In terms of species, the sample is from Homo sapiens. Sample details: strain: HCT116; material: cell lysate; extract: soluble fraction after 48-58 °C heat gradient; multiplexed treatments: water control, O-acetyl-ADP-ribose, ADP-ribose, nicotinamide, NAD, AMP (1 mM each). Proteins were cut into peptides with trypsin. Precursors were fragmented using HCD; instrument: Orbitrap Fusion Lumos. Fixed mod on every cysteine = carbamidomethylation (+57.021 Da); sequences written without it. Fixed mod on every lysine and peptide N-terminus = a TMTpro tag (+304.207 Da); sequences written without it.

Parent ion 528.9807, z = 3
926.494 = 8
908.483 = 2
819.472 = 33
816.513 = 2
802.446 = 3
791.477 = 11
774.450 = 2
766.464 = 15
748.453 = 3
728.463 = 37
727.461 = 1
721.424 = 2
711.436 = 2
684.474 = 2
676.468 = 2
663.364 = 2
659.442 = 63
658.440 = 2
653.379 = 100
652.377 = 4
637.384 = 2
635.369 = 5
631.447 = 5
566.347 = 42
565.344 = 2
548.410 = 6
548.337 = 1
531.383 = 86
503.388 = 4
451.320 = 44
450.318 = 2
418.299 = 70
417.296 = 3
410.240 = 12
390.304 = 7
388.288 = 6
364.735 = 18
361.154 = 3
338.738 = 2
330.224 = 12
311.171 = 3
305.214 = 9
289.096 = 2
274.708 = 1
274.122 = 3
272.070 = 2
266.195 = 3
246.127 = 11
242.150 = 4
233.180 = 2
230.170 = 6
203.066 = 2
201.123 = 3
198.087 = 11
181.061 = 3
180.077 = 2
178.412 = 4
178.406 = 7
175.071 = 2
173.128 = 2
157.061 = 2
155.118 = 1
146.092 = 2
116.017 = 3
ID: LIQCLSDK (0.99)
Modified residues: only the fixed ones
Formula: C57[13C]14H123N13[15N]4O20S
Calculated mass: 1583.9202 Da
Precursor mass error: +0.0 ppm
Matched intensity: 76%
Bond coverage: 7 of 7
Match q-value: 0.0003
Precursor neutral mass: 1583.920 Da
Peptide ends: one end was not made by the enzyme
Residues the ladder does not order: none
Matched peaks:
| m/z | ion |
|---|---|
| 653.379 | y3 |
| 531.383 | b2 |
| 418.299 | b1 |
| 659.442 | b3 |
| 451.320 | y1 |
| 566.347 | y2 |
| 819.472 | b4 |
| 766.464 | y4 |
| 791.477 | a4 |
| 246.127 | int. CL-CO |
| 305.214 | tag ion |
| 926.494 | y5 |
| 390.304 | a1 |
| 635.369 | y3-H2O |
| 631.447 | a3 |
| 503.388 | a2 |
| 242.150 | int. IQ |
| 274.122 | int. CL |
| 361.154 | int. CLS |
| 802.446 | b4-NH3 |
| 748.453 | y4-H2O |
| 201.123 | int. LS |
| 203.066 | int. SD |
| 173.128 | int. LS-CO |
| 175.071 | int. SD-CO |
| 289.096 | int. QC |
| 908.483 | y5-H2O |
| 548.337 | y2-H2O |